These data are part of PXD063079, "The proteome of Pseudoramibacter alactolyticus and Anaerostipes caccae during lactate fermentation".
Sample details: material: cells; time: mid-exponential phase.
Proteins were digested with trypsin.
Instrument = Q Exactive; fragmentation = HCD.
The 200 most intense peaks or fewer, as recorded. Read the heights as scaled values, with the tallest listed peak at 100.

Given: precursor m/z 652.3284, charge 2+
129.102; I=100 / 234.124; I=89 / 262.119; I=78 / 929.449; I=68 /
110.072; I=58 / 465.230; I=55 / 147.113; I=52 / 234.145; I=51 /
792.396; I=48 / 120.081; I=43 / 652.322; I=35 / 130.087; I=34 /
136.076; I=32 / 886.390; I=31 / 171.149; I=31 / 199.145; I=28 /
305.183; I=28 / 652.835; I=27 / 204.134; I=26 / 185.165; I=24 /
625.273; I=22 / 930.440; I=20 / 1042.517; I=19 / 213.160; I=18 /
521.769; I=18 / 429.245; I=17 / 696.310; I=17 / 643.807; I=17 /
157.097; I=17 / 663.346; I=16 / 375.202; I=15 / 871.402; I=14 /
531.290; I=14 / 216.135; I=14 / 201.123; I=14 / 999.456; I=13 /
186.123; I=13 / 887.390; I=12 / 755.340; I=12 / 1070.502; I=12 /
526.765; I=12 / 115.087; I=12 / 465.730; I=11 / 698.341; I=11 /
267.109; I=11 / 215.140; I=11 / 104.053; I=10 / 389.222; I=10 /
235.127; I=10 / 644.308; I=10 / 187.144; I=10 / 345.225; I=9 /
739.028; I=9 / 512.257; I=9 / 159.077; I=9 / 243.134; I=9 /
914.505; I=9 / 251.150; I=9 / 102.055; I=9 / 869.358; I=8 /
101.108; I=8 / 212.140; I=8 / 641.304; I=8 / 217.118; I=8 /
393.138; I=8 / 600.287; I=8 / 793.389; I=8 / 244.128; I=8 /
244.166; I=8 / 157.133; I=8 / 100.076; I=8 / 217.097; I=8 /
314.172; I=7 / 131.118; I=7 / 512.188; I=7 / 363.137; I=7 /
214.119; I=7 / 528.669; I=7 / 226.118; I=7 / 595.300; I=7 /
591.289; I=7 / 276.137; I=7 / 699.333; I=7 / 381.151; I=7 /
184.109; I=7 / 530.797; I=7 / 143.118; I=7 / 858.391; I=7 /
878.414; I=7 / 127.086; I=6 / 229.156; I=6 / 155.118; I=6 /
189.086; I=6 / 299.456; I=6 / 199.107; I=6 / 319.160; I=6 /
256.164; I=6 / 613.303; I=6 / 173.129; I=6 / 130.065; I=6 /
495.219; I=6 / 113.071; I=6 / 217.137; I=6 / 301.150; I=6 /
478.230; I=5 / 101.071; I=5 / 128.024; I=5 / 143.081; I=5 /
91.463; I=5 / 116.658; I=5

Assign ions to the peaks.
{"147.113": "y1", "234.145": "y2", "305.183": "y3", "663.346": "y6", "792.396": "y7", "929.449": "y8", "465.230": "y8(2+)", "1042.517": "y9", "521.769": "y9(2+)", "595.300": "y10(2+)", "262.119": "b2", "375.202": "b3", "512.257": "b4", "641.304": "b5", "755.340": "b6", "886.390": "b7", "999.456": "b8", "1070.502": "b9", "129.102": "y1-H2O", "130.087": "y1-NH3", "216.135": "y2-H2O", "217.118": "y2-NH3", "531.290": "y5-H2O", "869.358": "b7-NH3", "234.124": "a2", "858.391": "a7", "643.807": "p-NH3(2+)", "652.322": "p(2+)", "159.077": "int. AS", "251.150": "int. IH", "267.109": "int. HE", "381.151": "int. HEN", "512.188": "int. HENM", "101.108": "imm(K)", "102.055": "imm(E)", "104.053": "imm(M)", "110.072": "imm(H)", "120.081": "imm(F)", "235.127": "a2 M+1", "465.730": "y8(2+) M+1", "644.308": "p-NH3(2+) M+1", "887.390": "b7 M+1"}

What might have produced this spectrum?
- NFIHENMLASK, probability 0.99

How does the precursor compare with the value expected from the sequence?
The m/z should be 652.3268 in theory, so the error is +2.4 ppm.

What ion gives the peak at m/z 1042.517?
You are looking at y9 at m/z 1042.517, which corresponds to the last 9 residues (IHENMLASK), charge 1+.

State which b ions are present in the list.
b2, b3, b4, b5, b6, b7, b8 and b9.

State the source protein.
Amidase, hydantoinase/carbamoylase family (ANACAC_02958, B0MHJ6, Anaerostipes caccae), residues 145 to 155.